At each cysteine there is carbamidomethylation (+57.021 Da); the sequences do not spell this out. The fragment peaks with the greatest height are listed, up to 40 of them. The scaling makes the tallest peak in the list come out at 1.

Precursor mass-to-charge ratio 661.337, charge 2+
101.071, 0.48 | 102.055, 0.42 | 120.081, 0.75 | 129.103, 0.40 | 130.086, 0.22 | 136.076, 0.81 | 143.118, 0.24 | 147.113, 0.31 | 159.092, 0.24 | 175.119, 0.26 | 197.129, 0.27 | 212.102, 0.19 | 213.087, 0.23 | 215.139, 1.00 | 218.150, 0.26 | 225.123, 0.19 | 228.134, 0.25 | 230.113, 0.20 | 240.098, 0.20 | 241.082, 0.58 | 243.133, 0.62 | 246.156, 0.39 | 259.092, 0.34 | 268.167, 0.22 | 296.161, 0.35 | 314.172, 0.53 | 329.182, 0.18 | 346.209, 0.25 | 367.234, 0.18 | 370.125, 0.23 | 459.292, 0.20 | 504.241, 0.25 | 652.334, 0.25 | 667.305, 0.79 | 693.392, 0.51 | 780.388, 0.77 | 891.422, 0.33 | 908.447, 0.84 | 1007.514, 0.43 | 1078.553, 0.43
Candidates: {"QEEELSFLQAK": "99%"}
Formula: C58H92N14O21
Monoisotopic mass: 1320.6561 Da
Matched intensity: 35%
Backbone bonds with an ion: 5 of 10
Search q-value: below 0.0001
From protein: Periplakin (Ppl, Q9R269)
Protein positions: 1085-1095
Measured neutral mass: 1320.659 Da
Order not fixed by the main ion series: Q1-L5, S6-F7
What each peak is: y1 at 147.113, y2 at 218.150, y3 at 346.209, y4 at 459.292, y6 at 693.392, y1-H2O at 129.103, y1-NH3 at 130.086, y3-NH3 at 329.182, b2-H2O at 240.098, b2-NH3 at 241.082, b3-NH3 at 370.125, a1 at 101.071, a2 at 230.113, precursor-H2O(2+) at 652.334, imm(E) at 102.055, imm(F) at 120.081

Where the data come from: The sample is from Mus musculus. Conditions of this sample: genotype: wild type. Enzyme used for proteolysis: trypsin. These are HCD spectra.